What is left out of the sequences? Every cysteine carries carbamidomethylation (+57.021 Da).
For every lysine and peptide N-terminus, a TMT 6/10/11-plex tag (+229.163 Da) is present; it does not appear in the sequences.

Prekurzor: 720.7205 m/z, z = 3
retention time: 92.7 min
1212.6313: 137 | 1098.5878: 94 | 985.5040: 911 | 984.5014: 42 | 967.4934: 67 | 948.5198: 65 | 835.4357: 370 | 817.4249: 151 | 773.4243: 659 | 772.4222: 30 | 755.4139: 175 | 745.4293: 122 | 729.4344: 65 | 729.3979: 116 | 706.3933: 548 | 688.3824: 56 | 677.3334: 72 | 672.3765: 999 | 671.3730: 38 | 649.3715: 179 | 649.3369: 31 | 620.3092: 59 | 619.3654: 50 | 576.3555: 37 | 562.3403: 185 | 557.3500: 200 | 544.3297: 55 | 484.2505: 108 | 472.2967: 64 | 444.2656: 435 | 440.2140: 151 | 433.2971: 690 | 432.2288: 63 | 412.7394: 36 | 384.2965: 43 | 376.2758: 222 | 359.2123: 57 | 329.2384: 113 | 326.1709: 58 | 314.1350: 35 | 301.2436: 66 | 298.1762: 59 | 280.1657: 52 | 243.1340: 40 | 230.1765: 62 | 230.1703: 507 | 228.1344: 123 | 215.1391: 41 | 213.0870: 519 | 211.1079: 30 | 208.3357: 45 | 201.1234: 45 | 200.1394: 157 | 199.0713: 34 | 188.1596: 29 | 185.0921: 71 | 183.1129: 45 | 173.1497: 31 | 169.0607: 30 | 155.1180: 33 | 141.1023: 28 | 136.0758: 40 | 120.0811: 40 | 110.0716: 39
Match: VDIDTPDINIEGSEGK, 0.99
Mods: only the fixed ones | Bonds covered: 14 of 15 | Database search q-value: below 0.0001 | Protein match: Neuroblast differentiation-associated protein AHNAK (AHNAK, Q09666) | Protein's organism: Homo sapiens | Order not shown by the fragments: P6-D7
Fragment annotation:
b4	672.3765
b7	985.5040
y2	433.2971
b5	773.4243
y5	706.3933
int PD	213.0870
cleaved tag	230.1703
b2	444.2656
y6	835.4357
y1	376.2758
b3	557.3500
y3	562.3403
y4	649.3715
b5-H2O	755.4139
int IN-CO	200.1394
y6-H2O	817.4249
int PDIN	440.2140
b9	1212.6313
int IN	228.1344
a5	745.4293
b1	329.2384
b8	1098.5878
int PD-CO	185.0921
b7-H2O	967.4934
a1	301.2436
y7	948.5198
int PDI	326.1709
y5-H2O	688.3824
y3-H2O	544.3297
int IE-CO	215.1391
int IE	243.1340
int DTP	314.1350

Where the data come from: Species sampled: Homo sapiens. Protein cleavage by trypsin. Acquired on Q Exactive HF with HCD.